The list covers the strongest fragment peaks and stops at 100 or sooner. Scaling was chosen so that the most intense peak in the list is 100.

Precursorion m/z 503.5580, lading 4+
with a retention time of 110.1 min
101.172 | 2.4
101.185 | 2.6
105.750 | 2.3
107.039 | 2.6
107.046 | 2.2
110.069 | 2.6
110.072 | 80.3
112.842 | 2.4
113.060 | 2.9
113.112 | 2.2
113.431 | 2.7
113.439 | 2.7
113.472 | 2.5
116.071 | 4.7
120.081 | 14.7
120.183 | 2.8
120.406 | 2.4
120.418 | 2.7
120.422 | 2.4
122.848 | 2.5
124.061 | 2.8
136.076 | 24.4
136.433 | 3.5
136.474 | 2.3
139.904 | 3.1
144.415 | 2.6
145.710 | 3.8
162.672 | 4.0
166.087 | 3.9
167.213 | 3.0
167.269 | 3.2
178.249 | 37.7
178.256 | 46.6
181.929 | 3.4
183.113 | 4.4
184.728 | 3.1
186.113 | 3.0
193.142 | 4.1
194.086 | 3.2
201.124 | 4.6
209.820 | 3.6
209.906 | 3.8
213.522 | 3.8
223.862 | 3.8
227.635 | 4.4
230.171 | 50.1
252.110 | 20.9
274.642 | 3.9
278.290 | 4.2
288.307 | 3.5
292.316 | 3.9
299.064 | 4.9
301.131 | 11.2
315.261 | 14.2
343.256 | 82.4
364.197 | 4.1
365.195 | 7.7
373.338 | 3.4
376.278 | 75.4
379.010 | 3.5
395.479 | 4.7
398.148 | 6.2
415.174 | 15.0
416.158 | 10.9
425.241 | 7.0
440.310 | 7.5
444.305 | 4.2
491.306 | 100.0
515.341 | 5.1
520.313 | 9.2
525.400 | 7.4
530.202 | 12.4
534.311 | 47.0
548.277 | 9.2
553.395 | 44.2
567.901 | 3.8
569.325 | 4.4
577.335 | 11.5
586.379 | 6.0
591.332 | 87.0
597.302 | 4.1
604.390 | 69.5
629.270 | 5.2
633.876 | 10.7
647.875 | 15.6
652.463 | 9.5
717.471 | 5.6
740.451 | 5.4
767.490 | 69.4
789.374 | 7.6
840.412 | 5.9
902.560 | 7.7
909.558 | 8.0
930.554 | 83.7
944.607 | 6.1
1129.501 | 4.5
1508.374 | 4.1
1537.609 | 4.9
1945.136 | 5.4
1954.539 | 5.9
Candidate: [+229.1629]-LPLVDYHNLILDK[+229.1629] [99%]
Modified residues: a TMT 6/10/11-plex tag on the N-terminus and a TMT 6/10/11-plex tag on K13 | Formula: C89[13C]8H157N19[15N]2O24 | Share of listed intensity explained: 72% | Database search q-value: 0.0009 | Protein's organism: Desulfitobacterium hafniense | Order not fixed by the main ion series: none
Peak annotations:
H immonium	110.072
Y immonium	136.076
whole tag	230.171
HN internal	252.110
YH internal	301.131
a1	315.261
b1	343.256
HNL internal	365.195
y1	376.278
YHN internal	415.174
DYH internal	416.158
PLVD internal	425.241
b2	440.310
y2	491.306
a3	525.400
DYHN internal	530.202
b7++	534.311
b3	553.395
y3-H2O	586.379
b8++	591.332
y3	604.390
b9++	647.875
b4	652.463
y4	717.471
b5	767.490
a6	902.560
b6	930.554
y6	944.607

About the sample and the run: In terms of species, the sample is from Desulfitobacterium hafniense DCB-2. The proteins underwent trypsin digestion. For these measurements the instrument was Orbitrap Fusion Lumos and fragmentation was done by HCD.